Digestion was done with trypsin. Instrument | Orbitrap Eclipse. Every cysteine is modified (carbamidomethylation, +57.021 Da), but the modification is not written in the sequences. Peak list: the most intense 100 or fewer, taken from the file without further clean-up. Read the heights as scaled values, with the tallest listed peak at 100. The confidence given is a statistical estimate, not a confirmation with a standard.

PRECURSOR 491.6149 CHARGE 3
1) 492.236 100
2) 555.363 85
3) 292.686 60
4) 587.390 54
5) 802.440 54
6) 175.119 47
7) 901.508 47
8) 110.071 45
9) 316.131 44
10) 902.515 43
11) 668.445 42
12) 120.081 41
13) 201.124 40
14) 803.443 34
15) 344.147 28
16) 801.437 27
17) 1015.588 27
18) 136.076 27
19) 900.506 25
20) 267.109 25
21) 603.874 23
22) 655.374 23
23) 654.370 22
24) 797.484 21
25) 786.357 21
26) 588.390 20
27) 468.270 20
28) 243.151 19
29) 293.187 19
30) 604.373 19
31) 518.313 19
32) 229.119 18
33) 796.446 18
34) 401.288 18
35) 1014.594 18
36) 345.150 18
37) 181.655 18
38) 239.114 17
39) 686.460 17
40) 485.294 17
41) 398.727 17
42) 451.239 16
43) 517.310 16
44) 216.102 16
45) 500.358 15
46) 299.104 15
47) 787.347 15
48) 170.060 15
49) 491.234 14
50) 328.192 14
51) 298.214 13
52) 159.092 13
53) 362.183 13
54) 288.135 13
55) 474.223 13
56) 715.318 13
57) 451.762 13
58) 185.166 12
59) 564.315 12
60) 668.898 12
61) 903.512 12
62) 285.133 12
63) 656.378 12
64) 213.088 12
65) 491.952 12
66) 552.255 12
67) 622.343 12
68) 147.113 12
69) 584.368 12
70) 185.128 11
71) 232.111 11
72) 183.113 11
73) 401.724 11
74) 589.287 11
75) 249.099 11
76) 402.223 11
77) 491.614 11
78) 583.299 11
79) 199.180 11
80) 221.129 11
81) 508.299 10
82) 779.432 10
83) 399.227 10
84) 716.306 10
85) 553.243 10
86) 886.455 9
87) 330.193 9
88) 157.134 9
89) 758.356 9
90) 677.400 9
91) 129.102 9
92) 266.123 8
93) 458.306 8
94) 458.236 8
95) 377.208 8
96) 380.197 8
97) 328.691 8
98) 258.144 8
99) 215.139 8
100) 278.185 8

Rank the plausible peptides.
HELALLPDVPGRR
Match confidence: 99%
Other contenders: none close

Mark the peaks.
110.071 (Imm-H), 175.119 (y1), 239.114 (a2), 243.151 (y4^2), 249.099 (b2-H2O), 267.109 (b2), 292.686 (y5^2), 293.187 (y5^2 13C), 298.214 (int LAL), 330.193 (b6-H2O^2), 362.183 (b3-H2O), 380.197 (b3), 398.727 (y7^2), 399.227 (y7^2 13C), 451.239 (b4), 468.270 (y4-NH3), 485.294 (y4), 491.614 (precursor^3), 491.952 (precursor^3 13C), 564.315 (b5), 584.368 (y5), 603.874 (y11^2), 604.373 (y11^2 13C), 677.400 (b6), 796.446 (y7)
Apparently also in the isolation window: IDDIIVFHQLTR, 3+, precursor 490.61. Ions: 229.119 (b2), 344.147 (b3), 517.310 (y4), 654.370 (y5), 801.437 (y6), 900.506 (y7)